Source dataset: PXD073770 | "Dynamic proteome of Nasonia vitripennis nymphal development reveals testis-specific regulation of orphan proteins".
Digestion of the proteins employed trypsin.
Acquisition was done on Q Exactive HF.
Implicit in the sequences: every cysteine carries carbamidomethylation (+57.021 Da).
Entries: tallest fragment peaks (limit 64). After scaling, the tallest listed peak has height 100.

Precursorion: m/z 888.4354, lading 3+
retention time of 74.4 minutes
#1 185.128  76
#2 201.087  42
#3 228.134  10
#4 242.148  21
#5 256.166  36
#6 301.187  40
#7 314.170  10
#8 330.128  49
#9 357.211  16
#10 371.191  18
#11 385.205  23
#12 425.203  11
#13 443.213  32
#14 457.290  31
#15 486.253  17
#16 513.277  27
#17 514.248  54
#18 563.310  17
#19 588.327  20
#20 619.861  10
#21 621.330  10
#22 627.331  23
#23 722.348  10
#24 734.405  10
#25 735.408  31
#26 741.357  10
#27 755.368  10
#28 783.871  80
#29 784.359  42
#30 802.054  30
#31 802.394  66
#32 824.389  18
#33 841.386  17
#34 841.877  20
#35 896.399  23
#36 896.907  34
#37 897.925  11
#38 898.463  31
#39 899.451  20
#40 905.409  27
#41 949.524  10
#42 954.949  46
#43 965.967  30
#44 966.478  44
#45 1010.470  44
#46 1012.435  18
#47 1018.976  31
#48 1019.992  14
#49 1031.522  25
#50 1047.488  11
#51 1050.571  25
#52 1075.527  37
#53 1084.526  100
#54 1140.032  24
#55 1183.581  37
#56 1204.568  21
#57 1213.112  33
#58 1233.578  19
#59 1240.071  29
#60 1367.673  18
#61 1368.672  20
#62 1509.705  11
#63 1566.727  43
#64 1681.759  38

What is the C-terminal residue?
K = lysine.

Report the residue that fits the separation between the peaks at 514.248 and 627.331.
Observed difference: 113.083. Matching residue: leucine or isoleucine (L/I). Residue mass: 113.084.

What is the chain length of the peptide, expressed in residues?
The peptide has 24 residues.

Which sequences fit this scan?
ALAEEIQVQDGPNDVGEYFMRPGK
Certainty: 0.90

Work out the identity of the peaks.
y3	301.187
y4	457.290
y5	588.327
y6	735.408
y7	898.463
y9	1084.526
y10	1183.581
y13	1509.705
y13++	755.368
y14	1566.727
y14++	783.871
y15	1681.759
y15++	841.386
y16++	905.409
y17++	954.949
y18++	1018.976
y19++	1075.527
y20++	1140.032
y21++	1204.568
y22++	1240.071
b2	185.128
b3	256.166
b4	385.205
b5	514.248
b6	627.331
y8-NH3	1010.470
y16-H2O++	896.399
y16-NH3++	896.907
a4	357.211
a5	486.253
AE internal	201.087
QV internal	228.134
IQ internal	242.148
LAE internal	314.170
AEE internal	330.128
EIQ internal	371.191
LAEE internal	443.213

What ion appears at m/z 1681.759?
Assignment for m/z 1681.759: y15, i.e. the last 15 residues (DGPNDVGEYFMRPGK), charge 1+.